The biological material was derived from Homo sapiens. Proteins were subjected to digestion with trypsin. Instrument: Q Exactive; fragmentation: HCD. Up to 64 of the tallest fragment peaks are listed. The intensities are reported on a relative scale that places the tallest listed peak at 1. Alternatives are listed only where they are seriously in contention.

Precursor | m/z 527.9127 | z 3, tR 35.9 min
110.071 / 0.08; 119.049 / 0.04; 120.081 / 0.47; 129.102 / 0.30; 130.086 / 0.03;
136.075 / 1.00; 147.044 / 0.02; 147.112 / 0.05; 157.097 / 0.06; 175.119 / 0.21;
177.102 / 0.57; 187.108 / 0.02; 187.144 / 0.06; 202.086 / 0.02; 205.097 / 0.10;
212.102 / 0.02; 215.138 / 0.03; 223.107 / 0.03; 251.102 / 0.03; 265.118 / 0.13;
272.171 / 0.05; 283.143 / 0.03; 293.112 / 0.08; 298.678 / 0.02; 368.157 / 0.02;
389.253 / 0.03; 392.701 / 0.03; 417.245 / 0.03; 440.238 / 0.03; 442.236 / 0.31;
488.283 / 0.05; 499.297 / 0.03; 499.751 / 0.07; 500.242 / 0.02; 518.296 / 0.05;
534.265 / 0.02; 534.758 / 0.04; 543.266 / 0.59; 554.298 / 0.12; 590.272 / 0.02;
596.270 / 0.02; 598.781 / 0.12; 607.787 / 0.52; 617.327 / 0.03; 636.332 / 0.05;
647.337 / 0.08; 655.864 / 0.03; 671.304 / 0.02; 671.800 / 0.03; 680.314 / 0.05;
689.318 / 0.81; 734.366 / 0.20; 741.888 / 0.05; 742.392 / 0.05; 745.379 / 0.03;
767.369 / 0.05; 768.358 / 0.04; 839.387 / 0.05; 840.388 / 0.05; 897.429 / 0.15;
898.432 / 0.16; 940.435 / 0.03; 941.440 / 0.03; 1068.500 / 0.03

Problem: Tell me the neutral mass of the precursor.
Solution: Using (m/z − 1.00728) × 3, the mass is 1580.716 Da.

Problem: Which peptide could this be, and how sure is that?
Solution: GFYESDVMGRGHAR - 0.99

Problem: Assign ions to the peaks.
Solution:
| m/z | ion |
|---|---|
| 110.07 | immonium H |
| 120.08 | immonium F |
| 136.08 | immonium Y |
| 175.12 | y1 |
| 177.10 | a2 |
| 205.10 | b2 |
| 265.12 | internal YE-CO |
| 293.11 | internal YE |
| 368.16 | b3 |
| 392.70 | y7^2+ |
| 440.24 | y4 |
| 442.24 | y8^2+ |
| 499.75 | y9^2+ |
| 534.27 | y10-H2O^2+ |
| 534.76 | y10-NH3^2+ |
| 543.27 | y10^2+ |
| 598.78 | y11-H2O^2+ |
| 607.79 | y11^2+ |
| 636.33 | y6-NH3 |
| 680.31 | y12-H2O^2+ |
| 689.32 | y12^2+ |
| 767.37 | y7-NH3 |
| 1068.50 | y10-NH3 |

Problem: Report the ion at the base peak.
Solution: The annotation at m/z 136.075 is immonium Y, which stands for the immonium ion of tyrosine.

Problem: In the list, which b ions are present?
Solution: b2 and b3.

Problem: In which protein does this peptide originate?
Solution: Alpha-2-macroglobulin (A2M, P01023), residues 706 to 719.

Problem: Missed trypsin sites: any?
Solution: No cut occurred after R10, so the count is 1.